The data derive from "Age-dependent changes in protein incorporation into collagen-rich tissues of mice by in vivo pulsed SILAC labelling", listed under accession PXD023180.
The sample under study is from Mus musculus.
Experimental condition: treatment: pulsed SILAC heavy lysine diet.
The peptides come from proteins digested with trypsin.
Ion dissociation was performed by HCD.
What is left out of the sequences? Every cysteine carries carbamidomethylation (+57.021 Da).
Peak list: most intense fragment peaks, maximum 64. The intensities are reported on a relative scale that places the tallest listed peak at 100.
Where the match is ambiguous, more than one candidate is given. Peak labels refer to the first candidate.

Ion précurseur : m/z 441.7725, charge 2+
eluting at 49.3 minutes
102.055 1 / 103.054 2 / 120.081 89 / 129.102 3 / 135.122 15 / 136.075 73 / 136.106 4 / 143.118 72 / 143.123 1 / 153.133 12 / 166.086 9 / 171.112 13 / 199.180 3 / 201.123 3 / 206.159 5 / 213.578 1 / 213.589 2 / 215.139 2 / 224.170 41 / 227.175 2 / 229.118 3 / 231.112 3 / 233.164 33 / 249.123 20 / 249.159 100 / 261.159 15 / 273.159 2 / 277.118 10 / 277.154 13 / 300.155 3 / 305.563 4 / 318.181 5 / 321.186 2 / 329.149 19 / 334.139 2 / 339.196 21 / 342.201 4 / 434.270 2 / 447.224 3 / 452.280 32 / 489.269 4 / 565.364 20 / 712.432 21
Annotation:
m/z 120.081: F immonium
m/z 135.122: y1-H2O
m/z 136.106: y1-NH3
m/z 143.118: a2
m/z 153.133: y1
m/z 171.112: b2
m/z 199.180: II-CO internal
m/z 201.123: ID-CO internal
m/z 206.159: y2-H2O
m/z 224.170: y2
m/z 227.175: II internal
m/z 229.118: ID internal
m/z 233.164: LF-CO internal
m/z 261.159: LF internal
m/z 300.155: IDA internal
m/z 318.181: b3
m/z 321.186: y3-H2O
m/z 339.196: y3
m/z 342.201: IID internal
m/z 434.270: y4-H2O
m/z 452.280: y4
m/z 489.269: FIID internal
m/z 565.364: y5
m/z 712.432: y6
Peptide: GLFIIDAK[+6.0201] 99%
Mods: a heavy SILAC label on K8 | Precursor error: -1.5 ppm | Share of listed intensity explained: 61% | Precursor neutral mass: 881.530 Da | Stretches of unproven order: G1-L2